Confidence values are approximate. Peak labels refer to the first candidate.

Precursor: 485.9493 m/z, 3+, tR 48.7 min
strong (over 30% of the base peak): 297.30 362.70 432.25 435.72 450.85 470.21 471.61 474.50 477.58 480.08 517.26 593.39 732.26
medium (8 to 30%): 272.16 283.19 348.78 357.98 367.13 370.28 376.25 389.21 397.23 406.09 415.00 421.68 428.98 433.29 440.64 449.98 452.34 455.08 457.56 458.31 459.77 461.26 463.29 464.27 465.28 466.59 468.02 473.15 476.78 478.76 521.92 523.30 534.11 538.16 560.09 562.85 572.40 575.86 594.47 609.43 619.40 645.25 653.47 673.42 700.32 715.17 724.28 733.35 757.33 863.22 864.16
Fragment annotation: y3 +TLR (389.21), y4 +Q (517.26), y5 +Q (645.25), y6 +S (732.26), y7 +M (863.22), y7^2 (432.25), b1 +(tmt)-H (367.13), b3 +LL (593.39), b3^2 (297.30), b4 +M (724.28), b4^2 (362.70), b5^2 +S (406.09), b6^2 +Q (470.21), b7^2 +Q (534.11), b3 isotope (594.47), y6 isotope (733.35), y7 isotope (864.16)
Assignment: (tmt)-HLLMSQQTLR (confidence 0.99)
Molecular formula: C60[13C]4H111N18[15N]O17S
Intensity explained: 32%
Backbone bonds with an ion: 6 of 9
Source protein: Putative ribosome-binding factor A, mitochondrial (RBFA, Q8N0V3)
Protein's organism: Homo sapiens
Neutral mass: 1454.826 Da

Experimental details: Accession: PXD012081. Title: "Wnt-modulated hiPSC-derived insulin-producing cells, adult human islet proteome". Organism: Homo sapiens. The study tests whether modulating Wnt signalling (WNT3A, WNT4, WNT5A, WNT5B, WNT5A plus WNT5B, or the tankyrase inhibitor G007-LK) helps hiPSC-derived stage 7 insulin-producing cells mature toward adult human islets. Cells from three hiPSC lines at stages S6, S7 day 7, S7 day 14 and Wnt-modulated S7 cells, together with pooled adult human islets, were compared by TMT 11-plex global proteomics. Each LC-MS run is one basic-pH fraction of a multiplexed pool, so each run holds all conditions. Cleaved with trypsin. The spectra come from Orbitrap Fusion, and fragmentation was by CID. Fragment tolerance: 0.5 m/z.